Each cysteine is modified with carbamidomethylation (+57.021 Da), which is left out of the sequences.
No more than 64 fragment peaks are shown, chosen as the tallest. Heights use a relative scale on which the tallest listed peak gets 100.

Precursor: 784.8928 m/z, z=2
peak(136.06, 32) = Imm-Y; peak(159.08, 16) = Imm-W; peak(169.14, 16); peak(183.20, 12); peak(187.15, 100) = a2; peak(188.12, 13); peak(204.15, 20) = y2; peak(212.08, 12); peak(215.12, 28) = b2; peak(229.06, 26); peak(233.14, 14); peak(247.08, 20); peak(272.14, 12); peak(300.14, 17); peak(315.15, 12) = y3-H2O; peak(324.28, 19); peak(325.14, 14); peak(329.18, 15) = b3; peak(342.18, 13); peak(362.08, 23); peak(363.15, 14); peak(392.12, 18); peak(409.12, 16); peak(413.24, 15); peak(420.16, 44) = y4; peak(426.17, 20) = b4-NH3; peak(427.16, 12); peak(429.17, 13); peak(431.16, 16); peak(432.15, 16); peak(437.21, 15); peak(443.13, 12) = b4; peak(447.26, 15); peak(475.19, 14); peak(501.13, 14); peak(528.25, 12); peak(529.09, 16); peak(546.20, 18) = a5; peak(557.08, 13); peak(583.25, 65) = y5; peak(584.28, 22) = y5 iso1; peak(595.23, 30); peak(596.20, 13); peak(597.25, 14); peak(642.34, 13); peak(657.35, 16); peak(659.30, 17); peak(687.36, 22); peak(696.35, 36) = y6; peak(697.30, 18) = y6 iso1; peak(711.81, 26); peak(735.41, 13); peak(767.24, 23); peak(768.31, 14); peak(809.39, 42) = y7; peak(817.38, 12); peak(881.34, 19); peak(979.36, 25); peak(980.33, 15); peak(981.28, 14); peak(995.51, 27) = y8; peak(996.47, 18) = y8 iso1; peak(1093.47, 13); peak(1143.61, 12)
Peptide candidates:
1. TINNMWLIYSEGK (99%)
Mods: none
Chemical formula: C71H109N17O21S
Monoisotopic mass: 1567.7705 Da
Precursor error: +0.4 ppm
Bond coverage: 9 of 12
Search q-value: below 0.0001
Source protein: GUN4-like (Tery_3036, Q10ZY7)
Location: 155-167
Precursor neutral mass: 1567.771 Da

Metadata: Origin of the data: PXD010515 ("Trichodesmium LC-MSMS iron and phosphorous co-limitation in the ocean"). The sample was prepared from Trichodesmium erythraeum IMS101. Sample details: strain: IMS101. Proteins were cut into peptides with trypsin. The measurements were made on Orbitrap Fusion. Low-resolution MS/MS; allow 0.5 m/z on fragment masses.